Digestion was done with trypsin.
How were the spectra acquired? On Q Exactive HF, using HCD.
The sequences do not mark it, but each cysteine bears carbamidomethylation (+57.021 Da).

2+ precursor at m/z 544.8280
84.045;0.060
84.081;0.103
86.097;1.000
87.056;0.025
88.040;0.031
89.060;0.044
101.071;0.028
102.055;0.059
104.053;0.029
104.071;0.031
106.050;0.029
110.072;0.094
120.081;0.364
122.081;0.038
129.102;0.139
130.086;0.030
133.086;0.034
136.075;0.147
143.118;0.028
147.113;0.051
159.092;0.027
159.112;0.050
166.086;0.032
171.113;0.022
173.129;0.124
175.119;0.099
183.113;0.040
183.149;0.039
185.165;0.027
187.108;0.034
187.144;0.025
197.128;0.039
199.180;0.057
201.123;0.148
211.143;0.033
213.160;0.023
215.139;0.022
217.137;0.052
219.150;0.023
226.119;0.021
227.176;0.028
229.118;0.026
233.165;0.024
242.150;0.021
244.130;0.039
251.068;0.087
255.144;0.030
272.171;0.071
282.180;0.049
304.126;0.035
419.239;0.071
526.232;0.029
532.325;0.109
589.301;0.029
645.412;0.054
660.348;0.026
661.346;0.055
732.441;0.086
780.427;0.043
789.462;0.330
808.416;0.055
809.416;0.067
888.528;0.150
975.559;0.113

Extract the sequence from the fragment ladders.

The precursor appears at m/z 544.8280 with charge 2+; its neutral mass is 1087.641 Da.

y ladder (C-terminus first), start = water + proton (19.018):
y1 175.119: +156.101 = R
y2 272.171: +97.052 = P
y3 419.239: +147.068 = F
y4 532.325: +113.086 = L/I
y5 645.412: +113.087 = L/I
y6 732.441: +87.029 = S
y7 789.462: +57.021 = G
y8 888.528: +99.066 = V
y9 975.559: +87.031 = S
Spacing between the final y ion and MH+: 113.09 = L/I

For the matched peptide, LSVGSLLFPR, the calculated mass is 1087.639 Da. The steps do not tell L from I, so the letters chosen there are not shown by the ladders.

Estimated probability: 99%
Annotated peaks: 86.097 imm. L/I | 120.081 imm. F | 159.112 internal SV-CO | 173.129 a2 | 175.119 y1 | 183.113 b2-H2O | 187.108 internal SV | 199.180 internal LL-CO | 201.123 b2 | 226.119 internal SVG-H2O | 227.176 internal LL | 244.130 internal SVG | 255.144 y2-NH3 | 272.171 y2 | 282.180 b3-H2O | 419.239 y3 | 532.325 y4 | 645.412 y5 | 732.441 y6 | 789.462 y7 | 888.528 y8 | 975.559 y9